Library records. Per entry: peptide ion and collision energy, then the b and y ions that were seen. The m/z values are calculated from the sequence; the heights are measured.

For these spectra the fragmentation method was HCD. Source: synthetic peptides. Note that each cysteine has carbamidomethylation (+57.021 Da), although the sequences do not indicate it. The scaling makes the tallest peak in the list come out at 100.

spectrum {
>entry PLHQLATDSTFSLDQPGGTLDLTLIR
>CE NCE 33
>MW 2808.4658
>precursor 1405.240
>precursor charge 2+
175.119 30 <y1>
348.203 50 <b3>
476.262 39 <b4>
502.335 14 <y4>
589.346 30 <b5>
615.419 61 <y5>
660.383 19 <b6>
761.430 16 <b7>
876.457 15 <b8>
963.489 13 <b9>
1155.673 100 <y11>
1211.605 13 <b11>
1283.732 50 <y12>
1398.759 23 <y13>
1511.843 14 <y14>
1526.749 19 <b14>
1598.875 19 <y15>
1654.807 13 <b15>
1745.943 17 <y16>
}

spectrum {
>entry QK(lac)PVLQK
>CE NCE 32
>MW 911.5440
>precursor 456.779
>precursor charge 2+
147.113 31 <y1>
244.166 1 <y4++>
275.171 16 <y2>
292.692 10 <y5++>
329.182 26 <b2>
383.727 1 <b6++>
388.255 21 <y3>
392.750 2 <y6++>
487.324 6 <y4>
525.303 4 <b4>
584.377 100 <y5>
638.387 5 <b5>
766.446 3 <b6>
784.493 2 <y6>
}

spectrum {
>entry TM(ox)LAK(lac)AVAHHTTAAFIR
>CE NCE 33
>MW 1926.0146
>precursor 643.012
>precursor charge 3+
175.119 98 <y1>
249.090 94 <b2>
288.203 14 <y2>
362.174 25 <b3>
433.212 10 <b4>
458.754 22 <y8++>
527.283 21 <y9++>
562.802 10 <y10++>
577.346 11 <y5>
612.336 17 <y11++>
647.854 43 <y12++>
678.393 23 <y6>
747.912 58 <y13++>
779.441 54 <y7>
783.431 84 <y14++>
839.973 100 <y15++>
916.500 81 <y8>
1053.559 39 <y9>
1124.596 43 <y10>
1223.664 12 <y11>
1294.702 12 <y12>
}

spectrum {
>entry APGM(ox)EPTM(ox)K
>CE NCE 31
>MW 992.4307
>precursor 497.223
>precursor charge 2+
147.113 7 <y1>
169.097 16 <b2>
226.119 3 <b3>
294.148 6 <y2>
373.154 6 <b4>
384.667 2 <y6++>
413.178 2 <y7++>
461.704 100 <y8++>
492.249 19 <y4>
502.197 3 <b5>
599.249 1 <b6>
621.291 6 <y5>
700.297 2 <b7>
768.327 3 <y6>
825.348 30 <y7>
847.332 1 <b8>
922.401 2 <y8>
}

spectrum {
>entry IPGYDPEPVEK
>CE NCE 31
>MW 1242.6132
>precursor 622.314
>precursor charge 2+
147.113 78 <y1>
211.144 15 <b2>
268.166 6 <b3>
276.155 24 <y2>
375.224 6 <y3>
407.203 1 <y7++>
431.229 7 <b4>
472.277 42 <y4>
488.735 4 <y8++>
546.256 12 <b5>
565.772 100 <y10++>
601.319 25 <y5>
643.309 8 <b6>
698.372 85 <y6>
772.351 9 <b7>
813.399 24 <y7>
869.404 1 <b8>
976.462 12 <y8>
1033.484 50 <y9>
1097.515 3 <b10>
1130.536 19 <y10>
}

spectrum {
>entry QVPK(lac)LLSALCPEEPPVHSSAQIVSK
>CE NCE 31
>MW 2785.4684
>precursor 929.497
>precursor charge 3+
147.113 59 <y1>
167.110 4 <y3++>
228.134 36 <b2>
234.145 42 <y2>
325.187 79 <b3>
333.213 7 <y3>
376.239 4 <b6++>
574.356 2 <y5>
591.831 5 <b10++>
625.349 100 <y12++>
638.387 2 <b5>
645.393 4 <y6>
704.879 8 <b12++>
732.425 11 <y7>
751.471 2 <b6>
802.918 38 <y15++>
819.457 32 <y8>
909.540 9 <b8>
915.987 7 <b16++>
956.516 29 <y9>
1022.624 4 <b9>
1055.584 20 <y10>
1152.637 10 <y11>
1249.690 70 <y12>
1280.178 18 <y23++>
1378.733 1 <y13>
1604.828 15 <y15>
}

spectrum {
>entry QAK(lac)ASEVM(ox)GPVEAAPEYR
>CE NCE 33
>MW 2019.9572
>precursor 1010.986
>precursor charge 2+
175.119 34 <y1>
200.103 7 <b2>
338.182 45 <y2>
400.219 66 <b3>
467.225 5 <y3>
471.256 15 <b4>
564.278 90 <y4>
635.315 40 <y5>
706.352 42 <y6>
835.394 26 <y7>
1031.516 38 <y9>
1088.537 100 <y10>
1235.573 37 <y11>
1334.641 21 <y12>
1463.683 13 <y13>
1550.716 19 <y14>
1621.753 17 <y15>
}

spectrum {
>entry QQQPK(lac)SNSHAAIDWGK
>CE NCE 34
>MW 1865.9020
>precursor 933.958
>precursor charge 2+
147.113 33 <y1>
204.134 59 <y2>
257.124 74 <b2>
385.183 44 <b3>
390.214 97 <y3>
505.241 58 <y4>
618.325 25 <y5>
689.362 17 <y6>
741.870 30 <y13++>
760.399 47 <y7>
897.458 27 <y8>
984.490 22 <y9>
1185.565 34 <y11>
1385.681 19 <y12>
1482.734 100 <y13>
}

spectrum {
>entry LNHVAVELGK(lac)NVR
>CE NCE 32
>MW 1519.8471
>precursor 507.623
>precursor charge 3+
175.119 54 <y1>
228.134 23 <b2>
232.634 1 <b4++>
274.187 12 <y2>
294.677 4 <y4++>
317.687 4 <b6++>
323.188 9 <y5++>
365.193 27 <b3>
379.730 10 <y6++>
388.230 32 <y3>
464.262 11 <b4>
535.299 24 <b5>
567.319 4 <b10++>
588.346 30 <y4>
634.367 28 <b6>
645.368 100 <y5>
647.367 17 <y11++>
758.452 28 <y6>
763.410 19 <b7>
876.494 3 <b8>
887.495 2 <y7>
933.515 1 <b9>
}

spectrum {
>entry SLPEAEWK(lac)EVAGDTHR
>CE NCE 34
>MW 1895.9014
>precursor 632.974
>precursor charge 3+
175.119 44 <y1>
201.123 80 <b2>
378.193 8 <y7++>
528.253 5 <y4>
621.306 20 <b10++>
627.298 65 <b6>
635.812 15 <y10++>
656.311 6 <y6>
700.334 8 <y11++>
755.379 14 <y7>
800.374 9 <y13++>
848.900 100 <y14++>
861.902 49 <b15++>
884.422 6 <y8>
}

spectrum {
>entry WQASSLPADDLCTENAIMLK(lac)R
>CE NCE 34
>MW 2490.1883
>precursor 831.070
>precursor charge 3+
175.119 52 <y1>
310.183 5 <y4++>
315.145 33 <b2>
375.235 35 <y2>
386.182 16 <b3>
488.319 44 <y3>
619.360 100 <y4>
673.330 34 <b6>
732.444 73 <y5>
803.481 39 <y6>
917.524 59 <y7>
1046.566 33 <y8>
1071.474 19 <b10>
1147.614 63 <y9>
}

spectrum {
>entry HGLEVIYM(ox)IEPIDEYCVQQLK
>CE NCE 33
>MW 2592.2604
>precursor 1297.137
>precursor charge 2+
147.113 10 <y1>
195.088 46 <b2>
260.197 9 <y2>
308.172 29 <b3>
388.255 16 <y3>
437.214 72 <b4>
516.314 22 <y4>
536.283 100 <b5>
615.382 15 <y5>
649.367 79 <b6>
812.430 34 <b7>
959.466 30 <b8>
1072.550 20 <b9>
1201.592 54 <b10>
1655.799 6 <b14>
}

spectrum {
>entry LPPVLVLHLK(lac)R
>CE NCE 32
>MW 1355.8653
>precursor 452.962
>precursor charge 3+
175.119 58 <y1>
211.144 55 <b2>
244.663 3 <y3++>
313.193 14 <y4++>
369.735 5 <y5++>
375.235 26 <y2>
407.265 7 <b4>
419.269 8 <y6++>
475.811 29 <y7++>
488.319 38 <y3>
520.349 2 <b5>
525.345 29 <y8++>
573.872 100 <y9++>
619.418 5 <b6>
622.398 37 <y10++>
625.378 59 <y4>
738.462 59 <y5>
837.531 39 <y6>
950.615 58 <y7>
1049.683 10 <y8>
1146.736 6 <y9>
}

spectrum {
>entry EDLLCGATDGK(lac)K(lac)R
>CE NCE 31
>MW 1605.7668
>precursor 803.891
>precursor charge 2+
175.119 94 <y1>
245.077 46 <b2>
358.161 98 <b3>
375.235 26 <y2>
471.245 12 <b4>
632.373 34 <y4>
747.400 30 <y5>
848.447 50 <y6>
919.484 22 <y7>
975.409 6 <b9>
976.506 100 <y8>
1249.620 2 <y10>
}